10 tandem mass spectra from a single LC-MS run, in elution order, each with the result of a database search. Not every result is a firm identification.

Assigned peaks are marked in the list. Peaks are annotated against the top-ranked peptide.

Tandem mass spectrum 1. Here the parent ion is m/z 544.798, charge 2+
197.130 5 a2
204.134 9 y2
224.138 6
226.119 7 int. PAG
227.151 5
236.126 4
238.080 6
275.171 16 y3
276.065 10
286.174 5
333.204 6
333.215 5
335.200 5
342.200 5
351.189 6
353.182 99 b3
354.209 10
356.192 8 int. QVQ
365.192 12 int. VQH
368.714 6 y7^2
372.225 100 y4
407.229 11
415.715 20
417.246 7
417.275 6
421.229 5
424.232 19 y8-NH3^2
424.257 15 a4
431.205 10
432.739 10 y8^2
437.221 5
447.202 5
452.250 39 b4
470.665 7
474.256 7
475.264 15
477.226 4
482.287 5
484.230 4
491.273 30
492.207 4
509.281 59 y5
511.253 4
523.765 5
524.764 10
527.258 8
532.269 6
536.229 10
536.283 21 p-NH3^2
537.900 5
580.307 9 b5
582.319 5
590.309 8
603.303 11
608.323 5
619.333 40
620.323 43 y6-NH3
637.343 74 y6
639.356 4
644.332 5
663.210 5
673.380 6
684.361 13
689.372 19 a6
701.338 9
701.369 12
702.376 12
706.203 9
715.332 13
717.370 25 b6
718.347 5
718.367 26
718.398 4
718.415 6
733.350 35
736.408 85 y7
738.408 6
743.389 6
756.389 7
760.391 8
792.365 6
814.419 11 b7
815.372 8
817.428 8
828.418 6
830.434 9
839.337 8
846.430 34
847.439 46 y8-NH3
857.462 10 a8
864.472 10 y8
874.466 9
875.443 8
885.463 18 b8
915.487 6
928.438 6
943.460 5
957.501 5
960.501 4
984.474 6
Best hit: (-18.01)-EIQVQHPAGK
Confidence: likely

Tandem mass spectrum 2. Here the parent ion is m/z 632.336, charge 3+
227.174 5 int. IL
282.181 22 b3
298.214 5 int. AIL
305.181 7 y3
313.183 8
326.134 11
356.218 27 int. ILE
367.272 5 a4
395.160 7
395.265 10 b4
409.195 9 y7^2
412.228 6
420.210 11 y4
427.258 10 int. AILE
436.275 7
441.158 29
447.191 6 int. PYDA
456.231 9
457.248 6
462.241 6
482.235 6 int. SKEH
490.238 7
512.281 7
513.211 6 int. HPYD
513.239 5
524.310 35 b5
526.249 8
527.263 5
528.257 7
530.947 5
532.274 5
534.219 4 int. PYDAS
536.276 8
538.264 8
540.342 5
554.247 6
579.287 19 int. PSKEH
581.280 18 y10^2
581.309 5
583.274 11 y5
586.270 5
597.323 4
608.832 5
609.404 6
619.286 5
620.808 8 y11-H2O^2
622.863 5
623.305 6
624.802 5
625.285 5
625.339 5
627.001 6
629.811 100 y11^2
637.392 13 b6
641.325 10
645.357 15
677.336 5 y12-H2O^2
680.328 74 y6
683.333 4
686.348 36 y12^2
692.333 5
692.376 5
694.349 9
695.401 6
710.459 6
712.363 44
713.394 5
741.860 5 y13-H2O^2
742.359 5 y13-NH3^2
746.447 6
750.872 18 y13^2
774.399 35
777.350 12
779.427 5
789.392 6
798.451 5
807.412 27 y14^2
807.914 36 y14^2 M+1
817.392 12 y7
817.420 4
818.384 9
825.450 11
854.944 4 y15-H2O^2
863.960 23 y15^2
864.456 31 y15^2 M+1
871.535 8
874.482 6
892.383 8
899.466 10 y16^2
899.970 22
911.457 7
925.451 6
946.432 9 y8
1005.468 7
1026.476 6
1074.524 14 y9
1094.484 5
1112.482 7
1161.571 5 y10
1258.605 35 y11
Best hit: PAILEIPSKEHPYDASK
Confidence: confident

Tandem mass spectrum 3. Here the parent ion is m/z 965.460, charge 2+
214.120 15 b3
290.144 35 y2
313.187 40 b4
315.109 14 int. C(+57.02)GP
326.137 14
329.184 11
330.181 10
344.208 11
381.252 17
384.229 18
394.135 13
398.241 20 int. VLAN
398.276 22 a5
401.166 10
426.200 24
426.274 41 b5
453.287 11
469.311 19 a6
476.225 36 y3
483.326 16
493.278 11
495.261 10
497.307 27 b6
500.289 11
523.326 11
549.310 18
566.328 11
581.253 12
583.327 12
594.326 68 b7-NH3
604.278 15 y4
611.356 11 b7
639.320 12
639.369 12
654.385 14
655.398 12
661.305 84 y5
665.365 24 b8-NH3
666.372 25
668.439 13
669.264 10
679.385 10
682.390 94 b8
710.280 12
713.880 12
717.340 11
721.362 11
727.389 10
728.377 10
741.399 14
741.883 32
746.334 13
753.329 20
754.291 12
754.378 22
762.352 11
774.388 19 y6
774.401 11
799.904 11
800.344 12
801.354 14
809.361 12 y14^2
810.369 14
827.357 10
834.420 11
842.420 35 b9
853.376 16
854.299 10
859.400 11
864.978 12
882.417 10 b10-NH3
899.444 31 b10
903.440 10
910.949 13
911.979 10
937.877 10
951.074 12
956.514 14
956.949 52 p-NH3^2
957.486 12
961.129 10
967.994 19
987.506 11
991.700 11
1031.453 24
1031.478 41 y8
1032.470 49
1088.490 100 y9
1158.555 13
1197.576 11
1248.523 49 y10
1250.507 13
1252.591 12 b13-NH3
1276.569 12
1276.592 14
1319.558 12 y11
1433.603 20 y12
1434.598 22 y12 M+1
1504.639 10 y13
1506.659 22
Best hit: GGVVLANAC(+57.02)GPC(+57.02)IGQWDR
Confidence: confident

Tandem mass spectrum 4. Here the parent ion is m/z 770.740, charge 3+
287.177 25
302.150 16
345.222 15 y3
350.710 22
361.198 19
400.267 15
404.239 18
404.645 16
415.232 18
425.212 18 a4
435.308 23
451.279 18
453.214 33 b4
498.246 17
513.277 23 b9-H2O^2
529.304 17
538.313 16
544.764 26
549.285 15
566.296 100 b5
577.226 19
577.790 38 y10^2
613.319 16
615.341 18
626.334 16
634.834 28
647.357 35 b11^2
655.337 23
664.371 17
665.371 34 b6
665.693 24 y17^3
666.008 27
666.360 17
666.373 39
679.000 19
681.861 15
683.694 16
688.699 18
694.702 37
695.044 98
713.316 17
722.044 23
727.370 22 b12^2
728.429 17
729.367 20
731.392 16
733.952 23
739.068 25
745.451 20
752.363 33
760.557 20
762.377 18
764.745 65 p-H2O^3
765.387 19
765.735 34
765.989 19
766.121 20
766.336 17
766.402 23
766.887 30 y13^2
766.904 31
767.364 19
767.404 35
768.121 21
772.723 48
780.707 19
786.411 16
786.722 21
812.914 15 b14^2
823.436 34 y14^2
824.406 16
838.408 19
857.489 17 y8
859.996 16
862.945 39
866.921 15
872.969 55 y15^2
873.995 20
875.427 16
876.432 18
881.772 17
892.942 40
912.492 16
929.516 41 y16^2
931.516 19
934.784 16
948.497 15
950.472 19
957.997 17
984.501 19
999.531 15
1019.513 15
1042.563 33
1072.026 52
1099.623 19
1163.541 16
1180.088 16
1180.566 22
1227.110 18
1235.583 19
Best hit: LDSHLVLHQLHC(+57.02)NGVLEGIR
Confidence: likely

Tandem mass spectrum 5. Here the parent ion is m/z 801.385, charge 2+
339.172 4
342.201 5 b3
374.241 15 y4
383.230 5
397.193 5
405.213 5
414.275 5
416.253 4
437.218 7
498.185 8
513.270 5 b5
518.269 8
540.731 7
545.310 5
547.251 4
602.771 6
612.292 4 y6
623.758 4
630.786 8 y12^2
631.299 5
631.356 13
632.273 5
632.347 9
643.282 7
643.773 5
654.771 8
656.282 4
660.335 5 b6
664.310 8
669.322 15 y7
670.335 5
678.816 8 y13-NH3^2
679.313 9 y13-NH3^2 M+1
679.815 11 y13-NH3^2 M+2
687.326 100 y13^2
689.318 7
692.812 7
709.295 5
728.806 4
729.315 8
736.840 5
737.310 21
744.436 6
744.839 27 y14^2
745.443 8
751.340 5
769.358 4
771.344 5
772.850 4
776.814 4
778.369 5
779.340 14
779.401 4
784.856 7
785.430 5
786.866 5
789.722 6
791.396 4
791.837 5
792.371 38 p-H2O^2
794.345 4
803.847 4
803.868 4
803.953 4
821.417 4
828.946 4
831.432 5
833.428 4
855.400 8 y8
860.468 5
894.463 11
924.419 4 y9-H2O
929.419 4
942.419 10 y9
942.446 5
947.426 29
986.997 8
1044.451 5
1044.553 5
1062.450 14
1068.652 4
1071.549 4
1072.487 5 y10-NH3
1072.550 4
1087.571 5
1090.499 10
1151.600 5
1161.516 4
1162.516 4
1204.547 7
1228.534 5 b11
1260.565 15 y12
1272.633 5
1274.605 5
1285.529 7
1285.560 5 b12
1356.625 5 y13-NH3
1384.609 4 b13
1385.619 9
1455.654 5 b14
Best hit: LDIGNFSWGSEGVAK, carrying a sodium ion in place of a proton (+21.982 Da) at an undetermined site
Confidence: probable

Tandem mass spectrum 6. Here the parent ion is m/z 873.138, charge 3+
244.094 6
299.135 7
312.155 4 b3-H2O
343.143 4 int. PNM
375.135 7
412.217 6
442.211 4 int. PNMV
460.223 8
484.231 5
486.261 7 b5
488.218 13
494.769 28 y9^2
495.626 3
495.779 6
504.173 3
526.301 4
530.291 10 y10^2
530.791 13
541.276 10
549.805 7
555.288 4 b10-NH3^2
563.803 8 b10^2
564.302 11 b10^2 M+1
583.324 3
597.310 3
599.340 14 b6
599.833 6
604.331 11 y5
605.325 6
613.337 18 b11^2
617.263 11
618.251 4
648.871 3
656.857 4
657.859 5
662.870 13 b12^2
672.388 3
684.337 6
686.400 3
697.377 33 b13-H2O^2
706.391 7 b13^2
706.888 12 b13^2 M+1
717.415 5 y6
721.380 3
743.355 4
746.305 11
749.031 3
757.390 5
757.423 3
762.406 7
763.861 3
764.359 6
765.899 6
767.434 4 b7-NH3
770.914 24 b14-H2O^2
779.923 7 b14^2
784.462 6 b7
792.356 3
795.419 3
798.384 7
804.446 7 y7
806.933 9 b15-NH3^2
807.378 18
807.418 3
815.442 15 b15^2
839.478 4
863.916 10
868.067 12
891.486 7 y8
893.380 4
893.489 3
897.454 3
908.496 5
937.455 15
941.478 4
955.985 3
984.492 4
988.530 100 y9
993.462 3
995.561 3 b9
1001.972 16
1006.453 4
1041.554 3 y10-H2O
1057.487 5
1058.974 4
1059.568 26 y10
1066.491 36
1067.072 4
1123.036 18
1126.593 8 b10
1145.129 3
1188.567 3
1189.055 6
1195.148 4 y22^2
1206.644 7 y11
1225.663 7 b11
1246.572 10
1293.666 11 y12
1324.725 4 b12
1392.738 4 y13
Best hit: VETGVLK(+57.02)PNMVVSFAPSSLQTEVK
Confidence: likely

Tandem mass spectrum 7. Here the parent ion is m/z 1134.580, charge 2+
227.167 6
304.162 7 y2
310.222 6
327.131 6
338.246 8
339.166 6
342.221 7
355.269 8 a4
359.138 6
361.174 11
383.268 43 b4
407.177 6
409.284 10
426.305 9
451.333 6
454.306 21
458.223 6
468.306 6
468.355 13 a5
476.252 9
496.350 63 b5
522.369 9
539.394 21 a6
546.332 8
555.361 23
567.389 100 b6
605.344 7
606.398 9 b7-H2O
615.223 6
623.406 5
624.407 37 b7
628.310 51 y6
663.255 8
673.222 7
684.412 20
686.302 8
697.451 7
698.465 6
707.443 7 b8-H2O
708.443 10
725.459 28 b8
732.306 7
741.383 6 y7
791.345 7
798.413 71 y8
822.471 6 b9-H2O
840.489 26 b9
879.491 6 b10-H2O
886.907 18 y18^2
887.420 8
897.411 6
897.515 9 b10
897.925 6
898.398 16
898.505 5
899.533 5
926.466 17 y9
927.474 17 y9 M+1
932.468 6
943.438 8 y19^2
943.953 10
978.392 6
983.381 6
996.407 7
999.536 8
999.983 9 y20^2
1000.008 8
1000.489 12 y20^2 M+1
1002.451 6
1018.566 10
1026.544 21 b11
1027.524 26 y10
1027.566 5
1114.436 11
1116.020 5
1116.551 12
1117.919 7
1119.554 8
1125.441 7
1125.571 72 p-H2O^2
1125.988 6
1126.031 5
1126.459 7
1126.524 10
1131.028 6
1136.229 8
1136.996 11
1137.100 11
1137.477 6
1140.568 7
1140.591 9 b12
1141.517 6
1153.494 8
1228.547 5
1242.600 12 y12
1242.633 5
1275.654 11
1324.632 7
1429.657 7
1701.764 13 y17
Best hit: GLVLLAGTDGENTTQGLD(-18.01)GLGER
Confidence: likely
Lower-ranked matches: GLVLLAGTDGENTTQGLDGLGE(-18.01)R - unlikely
The doubt is over which residue is modified.

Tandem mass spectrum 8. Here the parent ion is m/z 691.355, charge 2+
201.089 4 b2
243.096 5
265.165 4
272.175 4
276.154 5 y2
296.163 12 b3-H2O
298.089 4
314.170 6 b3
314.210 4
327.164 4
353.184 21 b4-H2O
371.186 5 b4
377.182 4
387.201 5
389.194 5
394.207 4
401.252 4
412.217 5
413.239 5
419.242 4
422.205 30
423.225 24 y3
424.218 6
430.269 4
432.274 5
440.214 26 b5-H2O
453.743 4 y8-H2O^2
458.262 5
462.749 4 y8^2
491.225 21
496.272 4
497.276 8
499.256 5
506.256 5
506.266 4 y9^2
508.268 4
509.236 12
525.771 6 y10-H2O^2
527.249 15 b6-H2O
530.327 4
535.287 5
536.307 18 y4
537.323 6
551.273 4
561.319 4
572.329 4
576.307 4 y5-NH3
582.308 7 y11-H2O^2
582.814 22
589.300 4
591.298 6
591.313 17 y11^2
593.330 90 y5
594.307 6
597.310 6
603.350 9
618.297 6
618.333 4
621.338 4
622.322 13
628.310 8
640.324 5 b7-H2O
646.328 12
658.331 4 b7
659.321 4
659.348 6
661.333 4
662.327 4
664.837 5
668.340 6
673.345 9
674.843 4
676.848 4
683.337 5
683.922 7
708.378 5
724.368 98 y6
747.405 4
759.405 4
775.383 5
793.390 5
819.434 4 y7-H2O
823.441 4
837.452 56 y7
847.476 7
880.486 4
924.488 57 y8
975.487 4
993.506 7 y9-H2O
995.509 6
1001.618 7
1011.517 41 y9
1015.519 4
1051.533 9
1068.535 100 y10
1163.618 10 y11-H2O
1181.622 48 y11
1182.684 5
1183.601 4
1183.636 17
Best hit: EALGSSLMGLFEK
Confidence: likely

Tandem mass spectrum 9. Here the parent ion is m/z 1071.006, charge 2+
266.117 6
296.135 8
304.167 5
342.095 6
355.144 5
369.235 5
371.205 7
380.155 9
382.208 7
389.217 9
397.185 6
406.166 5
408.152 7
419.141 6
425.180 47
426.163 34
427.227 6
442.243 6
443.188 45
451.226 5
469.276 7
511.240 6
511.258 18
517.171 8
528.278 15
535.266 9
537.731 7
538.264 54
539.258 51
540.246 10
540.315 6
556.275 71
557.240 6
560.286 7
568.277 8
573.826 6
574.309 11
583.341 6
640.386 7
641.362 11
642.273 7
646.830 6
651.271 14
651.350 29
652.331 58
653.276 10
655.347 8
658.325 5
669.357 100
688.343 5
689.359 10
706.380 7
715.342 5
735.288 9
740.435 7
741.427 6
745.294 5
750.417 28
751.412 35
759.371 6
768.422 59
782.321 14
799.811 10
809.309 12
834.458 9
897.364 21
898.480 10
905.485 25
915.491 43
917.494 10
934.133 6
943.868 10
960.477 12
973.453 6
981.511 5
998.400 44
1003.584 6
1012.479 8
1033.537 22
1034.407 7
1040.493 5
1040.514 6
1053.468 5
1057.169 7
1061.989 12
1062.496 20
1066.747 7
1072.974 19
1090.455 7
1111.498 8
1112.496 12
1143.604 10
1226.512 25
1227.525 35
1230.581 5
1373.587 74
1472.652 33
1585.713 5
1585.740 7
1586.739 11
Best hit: no confident match

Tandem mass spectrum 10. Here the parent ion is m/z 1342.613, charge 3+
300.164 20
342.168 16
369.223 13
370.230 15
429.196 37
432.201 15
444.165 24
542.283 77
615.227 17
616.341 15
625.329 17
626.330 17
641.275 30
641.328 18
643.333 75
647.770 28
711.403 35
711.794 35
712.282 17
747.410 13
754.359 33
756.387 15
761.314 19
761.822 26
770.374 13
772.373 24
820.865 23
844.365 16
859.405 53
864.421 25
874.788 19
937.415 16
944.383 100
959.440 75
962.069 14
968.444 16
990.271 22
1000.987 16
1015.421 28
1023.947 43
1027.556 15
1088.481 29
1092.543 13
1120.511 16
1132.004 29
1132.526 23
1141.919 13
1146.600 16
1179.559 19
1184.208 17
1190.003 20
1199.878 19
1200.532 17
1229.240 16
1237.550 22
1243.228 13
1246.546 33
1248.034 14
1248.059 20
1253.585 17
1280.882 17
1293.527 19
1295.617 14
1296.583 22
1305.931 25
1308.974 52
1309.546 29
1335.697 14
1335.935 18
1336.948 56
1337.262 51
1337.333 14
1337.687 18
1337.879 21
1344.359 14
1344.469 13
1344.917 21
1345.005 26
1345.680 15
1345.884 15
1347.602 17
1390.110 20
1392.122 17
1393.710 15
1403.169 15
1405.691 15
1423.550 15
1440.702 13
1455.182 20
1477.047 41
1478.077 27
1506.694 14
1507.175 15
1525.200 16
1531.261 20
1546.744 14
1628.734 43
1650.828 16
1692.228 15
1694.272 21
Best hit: not identified

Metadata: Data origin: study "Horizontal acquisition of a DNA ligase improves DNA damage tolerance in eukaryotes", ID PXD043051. The sample was taken from Adineta vaga. Proteolysis: trypsin. Instrument used: timsTOF Pro.